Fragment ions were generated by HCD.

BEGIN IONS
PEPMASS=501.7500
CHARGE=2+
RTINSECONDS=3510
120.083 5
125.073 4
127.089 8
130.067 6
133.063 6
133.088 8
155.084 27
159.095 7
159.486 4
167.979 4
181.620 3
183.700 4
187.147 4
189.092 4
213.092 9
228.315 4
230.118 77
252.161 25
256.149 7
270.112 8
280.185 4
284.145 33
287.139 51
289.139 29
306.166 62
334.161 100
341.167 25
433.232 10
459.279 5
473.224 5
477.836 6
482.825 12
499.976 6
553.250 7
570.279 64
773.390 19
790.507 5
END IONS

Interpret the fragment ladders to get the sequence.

Converting the precursor at m/z 501.7500 (2+) to neutral mass gives 1001.485 Da.

y series, read from the C-terminus, beginning at water plus a proton (19.018):
y1 133.063: +114.045 = N
y2 230.118: +97.055 = P
y3 287.139: +57.021 = G
y4 473.224: +186.085 = W
y5 570.279: +97.055 = P
Subtract the last y ion from the whole peptide (MH+): 432.21 = a gap (residues unknown)

b ladder as read from the N-terminus, with a proton (1.007) as the base:
b2 334.161: +333.154 = possibly F + W
b3 433.232: +99.071 = V
b ion 773.390: +340.158 = a gap (residues unknown)
MH+ less water exceeds the last b ion by 211.09, corresponding to possibly N + P

So far the sequence reads [gap 333.154]VPWGPN, with masses in place of the unread parts.

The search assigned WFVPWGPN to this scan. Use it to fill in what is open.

Gap 333.154 -> WF (333.148)
Whole peptide: calculated 1001.476 Da, measured 1001.485.

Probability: 0.99
Ion assignments:
* 334.161 = b2
* 230.118 = y2
* 570.279 = y5
* 306.166 = a2
* 287.139 = y3
* 284.145 = internal PW
* 155.084 = internal GP
* 341.167 = internal PWG
* 773.390 = b6
* 433.232 = b3
* 213.092 = y2-17
* 127.089 = internal GP-28
* 270.112 = y3-17
* 159.095 = imm W
* 256.149 = internal PW-28
* 553.250 = y5-17
* 133.063 = y1
* 120.083 = imm F
* 473.224 = y4